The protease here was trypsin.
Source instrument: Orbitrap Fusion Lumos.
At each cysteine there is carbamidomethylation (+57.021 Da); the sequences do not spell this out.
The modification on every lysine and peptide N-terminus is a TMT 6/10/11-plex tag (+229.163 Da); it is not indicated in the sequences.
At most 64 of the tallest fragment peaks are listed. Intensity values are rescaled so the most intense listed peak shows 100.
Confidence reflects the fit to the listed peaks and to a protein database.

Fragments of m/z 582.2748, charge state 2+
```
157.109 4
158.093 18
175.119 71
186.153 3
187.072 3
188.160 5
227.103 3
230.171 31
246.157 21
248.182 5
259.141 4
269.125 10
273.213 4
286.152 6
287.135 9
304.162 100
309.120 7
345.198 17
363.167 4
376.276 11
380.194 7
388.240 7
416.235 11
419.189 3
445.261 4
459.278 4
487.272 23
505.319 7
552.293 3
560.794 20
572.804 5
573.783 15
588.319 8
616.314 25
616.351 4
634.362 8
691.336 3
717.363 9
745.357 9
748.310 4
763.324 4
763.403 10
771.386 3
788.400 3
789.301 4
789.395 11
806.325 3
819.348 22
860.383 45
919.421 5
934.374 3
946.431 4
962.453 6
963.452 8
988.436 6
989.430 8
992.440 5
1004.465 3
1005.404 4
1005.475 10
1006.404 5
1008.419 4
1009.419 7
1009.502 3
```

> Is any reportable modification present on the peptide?
No reportable modification.

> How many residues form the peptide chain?
Length: 8 residues.

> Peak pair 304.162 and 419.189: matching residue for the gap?
Here the gap is 115.027, a match for aspartate (D) with its residue mass of 115.027.

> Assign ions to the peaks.
175.12 y1+ +R; 304.16 y2+ +E; 419.19 y3+ +D; 748.31 y6+ +AEE; 819.35 y7+ +A; 345.20 b1+ +D; 416.24 b2+ +A; 487.27 b3+ +A; 616.31 b4+ +E; 745.36 b5+ +E; 860.38 b6+ +D; 989.43 b7+ +E; 157.11 y1-H2O+; 158.09 y1-NH3+; 286.15 y2-H2O+; 287.14 y2-NH3+; 388.24 a2+; 459.28 a3+; 588.32 a4+; 717.36 a5+; 230.17 whole tag

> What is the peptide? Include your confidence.
DAAEEDER
How sure: firm, 99%
Close rivals: -

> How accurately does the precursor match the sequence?
Error +3.9 ppm vs. calculated m/z 582.2725.

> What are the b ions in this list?
b1, b2, b3, b4, b5, b6 and b7.

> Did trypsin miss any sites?
Missed sites: 0.

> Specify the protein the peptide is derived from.
Protein bassoon (Bsn, O88737), residues 3438 to 3445.